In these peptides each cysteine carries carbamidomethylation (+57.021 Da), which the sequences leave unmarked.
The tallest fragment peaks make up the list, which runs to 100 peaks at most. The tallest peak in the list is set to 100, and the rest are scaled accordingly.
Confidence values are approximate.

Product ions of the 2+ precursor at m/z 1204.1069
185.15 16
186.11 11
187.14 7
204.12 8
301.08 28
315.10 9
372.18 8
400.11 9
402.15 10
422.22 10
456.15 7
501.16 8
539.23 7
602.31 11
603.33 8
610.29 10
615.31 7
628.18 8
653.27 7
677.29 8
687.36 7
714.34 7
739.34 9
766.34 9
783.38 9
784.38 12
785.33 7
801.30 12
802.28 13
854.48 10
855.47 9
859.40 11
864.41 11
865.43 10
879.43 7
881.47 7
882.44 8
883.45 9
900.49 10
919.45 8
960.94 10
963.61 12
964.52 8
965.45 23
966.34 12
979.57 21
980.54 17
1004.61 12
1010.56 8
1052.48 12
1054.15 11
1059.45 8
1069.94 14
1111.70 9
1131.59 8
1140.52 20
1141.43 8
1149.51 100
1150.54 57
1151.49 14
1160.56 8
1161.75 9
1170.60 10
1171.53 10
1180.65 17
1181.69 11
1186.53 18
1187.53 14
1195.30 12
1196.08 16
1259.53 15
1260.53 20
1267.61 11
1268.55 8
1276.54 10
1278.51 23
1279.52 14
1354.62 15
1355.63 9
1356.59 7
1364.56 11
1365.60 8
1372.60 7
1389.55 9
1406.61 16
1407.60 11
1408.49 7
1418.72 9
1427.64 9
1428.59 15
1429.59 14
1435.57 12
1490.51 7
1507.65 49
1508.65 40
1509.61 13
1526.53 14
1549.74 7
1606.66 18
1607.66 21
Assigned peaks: y1 +R[+10.0083] 185.15; y3 +TK[+8.0142] 422.22; y5 +TS 610.29; y6 +E 739.34; y8 +PE 965.45; y9 +S 1052.48; y10 +P 1149.51; y11 +E 1278.51; y12 +Q 1406.61; y13 +T 1507.65; y14 +V 1606.66; y17++ +SNL 960.94; y18++ +S 1004.61; y19++ +V 1054.15; y21++ +VN 1160.56; b3 +SVN 301.08; b4 +V 400.11; b8 801.30; b9 +V 900.49; y11-H2O 1260.53; y12-NH3 1389.55; y13-NH3 1490.51; b8-H2O 783.38; b8-NH3 784.38; b9-H2O 882.44; b9-NH3 883.45; a4 372.18; prec-H2O++ 1195.30; b8-NH3 iso1 785.33; y8 iso1 966.34; y10 iso1 1150.54; y11 iso1 1279.52; y12 iso1 1407.60; y13 iso1 1508.65; y14 iso1 1607.66
ID: SVNVSSNLVTQEPSPEETSTK[+8.0142]R[+10.0083]
Confidence: very strong, 99%
Mods: a heavy SILAC label on K21 and a heavy SILAC label on R22
Molecular formula: C86[13C]12H165N23[15N]6O40
Error: -0.0 ppm
From protein: Zinc finger protein 184 (ZNF184, Q99676)
Protein positions: 186-207
Measured neutral mass: 2406.199 Da

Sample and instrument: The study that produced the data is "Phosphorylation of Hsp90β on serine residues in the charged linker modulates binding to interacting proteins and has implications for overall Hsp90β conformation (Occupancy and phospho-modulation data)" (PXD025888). The sample derives from Homo sapiens. Instrument | Orbitrap Fusion. The fragment scans are low resolution (about ±0.5 m/z).